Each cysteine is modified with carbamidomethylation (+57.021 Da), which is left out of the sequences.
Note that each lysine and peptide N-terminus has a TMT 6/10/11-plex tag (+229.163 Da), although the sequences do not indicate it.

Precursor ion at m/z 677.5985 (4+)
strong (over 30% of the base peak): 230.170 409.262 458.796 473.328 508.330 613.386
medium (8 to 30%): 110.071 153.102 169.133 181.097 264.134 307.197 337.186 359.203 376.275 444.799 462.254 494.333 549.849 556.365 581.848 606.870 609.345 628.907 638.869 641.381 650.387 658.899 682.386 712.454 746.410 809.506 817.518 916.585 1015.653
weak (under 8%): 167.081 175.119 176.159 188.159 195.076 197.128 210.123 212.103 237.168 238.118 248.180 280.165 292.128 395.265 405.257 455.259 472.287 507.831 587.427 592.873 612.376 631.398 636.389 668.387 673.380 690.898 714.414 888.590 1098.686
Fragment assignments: int PV-CO at 169.133 | int PV at 197.128 | tag ion at 230.170 | y2^2+ at 237.168 | y4-H3PO4^2+ at 307.197 | y1 at 376.275 | y6-H3PO4^2+ at 405.257 | b3^2+ at 409.262 | b4^2+ at 458.796 | y2 at 473.328 | b5^2+ at 508.330 | y3-H3PO4 at 556.365 | b6^2+ at 581.848 | b1 at 587.427 | y4-H3PO4 at 613.386 | b7^2+ at 638.869 | b8-H2O^2+ at 673.380 | b8^2+ at 682.386 | y5-H3PO4 at 712.454 | b9^2+ at 746.410 | y6-H3PO4 at 809.506 | b3 at 817.518 | a4 at 888.590 | b4 at 916.585 | b5 at 1015.653 | b6-CH4SO at 1098.686
Ranking:
1. KTEVVM[Oxidation]NSQQT[Phospho]PVGT[Phospho]PK	98%
Modifications: oxidation on M6, phosphorylation on T11 and phosphorylation on T15
Formula: C102[13C]12H196N25[15N]3O40P2S
Monoisotopic mass: 2706.3673 Da
Mass error: -0.9 ppm
Share of listed intensity explained: 63%
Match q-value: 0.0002
From protein: Paralemmin-1 (PALM, O75781)
Residues: 131-147
Species: Homo sapiens
Measured neutral mass: 2706.365 Da

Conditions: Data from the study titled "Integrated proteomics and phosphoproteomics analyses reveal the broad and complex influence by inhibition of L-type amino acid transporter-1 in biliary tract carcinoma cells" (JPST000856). The sample material stems from Homo sapiens. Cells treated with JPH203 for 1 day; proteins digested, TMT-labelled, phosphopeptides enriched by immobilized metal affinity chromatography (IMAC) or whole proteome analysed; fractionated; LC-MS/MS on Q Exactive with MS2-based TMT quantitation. Conditions of this sample: strain: KKU-100; material: biliary tract cancer cells; extract: IMAC phosphopeptide enrichment. The enzyme used for digestion was trypsin. Acquisition was done on Q Exactive.